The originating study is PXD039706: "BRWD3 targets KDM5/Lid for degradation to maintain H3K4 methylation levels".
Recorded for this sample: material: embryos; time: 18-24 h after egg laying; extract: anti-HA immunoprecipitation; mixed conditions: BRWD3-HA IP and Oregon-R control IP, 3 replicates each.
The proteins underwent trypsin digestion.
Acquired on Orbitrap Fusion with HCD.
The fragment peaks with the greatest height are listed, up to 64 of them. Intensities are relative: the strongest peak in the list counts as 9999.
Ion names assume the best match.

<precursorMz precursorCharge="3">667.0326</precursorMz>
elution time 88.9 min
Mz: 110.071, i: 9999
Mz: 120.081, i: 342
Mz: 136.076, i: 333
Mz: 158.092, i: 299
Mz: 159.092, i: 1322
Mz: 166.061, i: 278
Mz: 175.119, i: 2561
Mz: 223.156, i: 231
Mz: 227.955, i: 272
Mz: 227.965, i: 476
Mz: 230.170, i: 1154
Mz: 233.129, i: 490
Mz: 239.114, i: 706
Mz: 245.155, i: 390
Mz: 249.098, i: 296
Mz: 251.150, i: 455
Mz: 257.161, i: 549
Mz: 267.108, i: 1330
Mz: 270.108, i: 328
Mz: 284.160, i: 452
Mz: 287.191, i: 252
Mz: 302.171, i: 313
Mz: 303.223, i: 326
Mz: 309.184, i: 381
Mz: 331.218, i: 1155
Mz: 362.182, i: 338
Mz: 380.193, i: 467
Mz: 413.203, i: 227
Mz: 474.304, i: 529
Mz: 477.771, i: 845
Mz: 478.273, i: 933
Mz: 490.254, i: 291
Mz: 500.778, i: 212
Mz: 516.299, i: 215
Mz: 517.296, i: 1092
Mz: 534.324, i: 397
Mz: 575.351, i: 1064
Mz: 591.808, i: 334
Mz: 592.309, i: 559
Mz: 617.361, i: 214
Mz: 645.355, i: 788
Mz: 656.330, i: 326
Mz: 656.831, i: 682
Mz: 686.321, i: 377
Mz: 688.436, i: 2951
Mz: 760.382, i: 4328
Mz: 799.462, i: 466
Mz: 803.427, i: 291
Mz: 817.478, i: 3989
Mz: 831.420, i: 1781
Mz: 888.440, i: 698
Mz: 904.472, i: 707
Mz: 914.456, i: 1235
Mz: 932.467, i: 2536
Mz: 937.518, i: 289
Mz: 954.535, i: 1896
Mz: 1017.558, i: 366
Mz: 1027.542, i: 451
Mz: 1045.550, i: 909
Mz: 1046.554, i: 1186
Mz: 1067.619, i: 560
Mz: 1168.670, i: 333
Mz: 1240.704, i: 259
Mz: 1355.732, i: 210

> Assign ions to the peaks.
175.119 = y1, 474.304 = y4, 575.351 = y5, 688.436 = y6, 817.478 = y7, 954.535 = y8, 477.771 = y8^2, 1067.619 = y9, 1168.670 = y10, 331.218 = b1, 517.296 = b2, 645.355 = b3, 760.382 = b4, 831.420 = b5, 932.467 = b6, 1045.550 = b7, 591.808 = b8^2, 656.330 = b9^2, 158.092 = y1-NH3, 257.161 = y2-NH3, 799.462 = y7-H2O, 937.518 = y8-NH3, 914.456 = b6-H2O, 1027.542 = b7-H2O, 904.472 = b14-NH3^2, 303.223 = a1, 617.361 = a3, 803.427 = a5, 1017.558 = a7, 223.156 = int LH-CO, 239.114 = int HE-CO, 249.098 = int HE-H2O, 251.150 = int LH, 267.108 = int HE, 284.160 = int LTS-H2O, 302.171 = int LTS, 362.182 = int LHE-H2O, 380.193 = int LHE, 110.071 = imm. H, 159.092 = imm. W, 230.170 = tag ion, 478.273 = y8^2 13C, 1046.554 = b7 13C

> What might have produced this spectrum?
  (+229.16)-TWQDATLHELTSLVR [almost certain, 99%]

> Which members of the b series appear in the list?
b1, b2, b3, b4, b5, b6, b7, b8 and b9.

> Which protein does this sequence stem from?
Histone deacetylase complex subunit SAP18 (Bin1, Q9VEX9), residues 57 to 71.